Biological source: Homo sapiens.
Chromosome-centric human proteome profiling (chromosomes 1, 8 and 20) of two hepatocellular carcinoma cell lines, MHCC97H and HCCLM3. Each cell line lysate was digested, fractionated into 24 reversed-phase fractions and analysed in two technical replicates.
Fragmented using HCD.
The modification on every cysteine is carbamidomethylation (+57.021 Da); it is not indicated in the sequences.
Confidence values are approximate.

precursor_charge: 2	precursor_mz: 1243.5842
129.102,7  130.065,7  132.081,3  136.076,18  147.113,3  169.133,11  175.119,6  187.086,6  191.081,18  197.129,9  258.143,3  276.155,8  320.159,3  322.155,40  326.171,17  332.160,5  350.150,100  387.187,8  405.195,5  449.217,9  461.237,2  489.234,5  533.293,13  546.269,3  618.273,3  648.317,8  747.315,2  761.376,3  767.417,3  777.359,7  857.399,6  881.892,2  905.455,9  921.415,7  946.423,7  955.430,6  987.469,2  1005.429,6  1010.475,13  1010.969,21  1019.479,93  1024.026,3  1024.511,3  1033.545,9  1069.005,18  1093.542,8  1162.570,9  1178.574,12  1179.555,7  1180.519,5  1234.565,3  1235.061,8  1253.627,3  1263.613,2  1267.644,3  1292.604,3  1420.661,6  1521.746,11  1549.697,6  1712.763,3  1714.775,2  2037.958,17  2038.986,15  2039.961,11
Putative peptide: YWVPVEYEEEEKKEDKEEK
Confidence: firm
Chemical formula: C112H164N24O40
Calculated mass: 2485.1537 Da
Precursor neutral mass: 2485.154 Da
Fragment annotation:
129.102,7(y(1)-H2O)  130.065,7(?)  132.081,3(?)  136.076,18(imm Y)  147.113,3(y(1))  169.133,11(VP-CO internal)  175.119,6(?)  187.086,6(?)  191.081,18(?)  197.129,9(VP internal)  258.143,3(y(2)-H2O)  276.155,8(y(2))  320.159,3(?)  322.155,40(a(2))  326.171,17(PVE internal)  332.160,5(?)  350.150,100(b(2))  387.187,8(y(3)-H2O)  405.195,5(y(3))  449.217,9(b(3))  461.237,2(?)  489.234,5(PVEY internal)  533.293,13(y(4))  546.269,3(b(4))  618.273,3(PVEYE internal)  648.317,8(y(5))  747.315,2(PVEYEE internal)  761.376,3(?)  767.417,3(?)  777.359,7(y(6))  857.399,6(?)  881.892,2(?)  905.455,9(y(7))  921.415,7(y(14)^2)  946.423,7(?)  955.430,6(?)  987.469,2(?)  1005.429,6(?)  1010.475,13(y(16)-H2O^2)  1010.969,21(y(16)-NH3^2)  1019.479,93(y(16)^2)  1024.026,3(?)  1024.511,3(?)  1033.545,9(y(8))  1069.005,18(y(17)^2)  1093.542,8(?)  1162.570,9(?)  1178.574,12(?)  1179.555,7(?)  1180.519,5(?)  1234.565,3(parent-H2O^2)  1235.061,8(parent-NH3^2)  1253.627,3(?)  1263.613,2(?)  1267.644,3(?)  1292.604,3(?)  1420.661,6(y(11))  1521.746,11(?)  1549.697,6(y(12))  1712.763,3(y(13))  1714.775,2(?)  2037.958,17(y(16))  2038.986,15(?)  2039.961,11(?)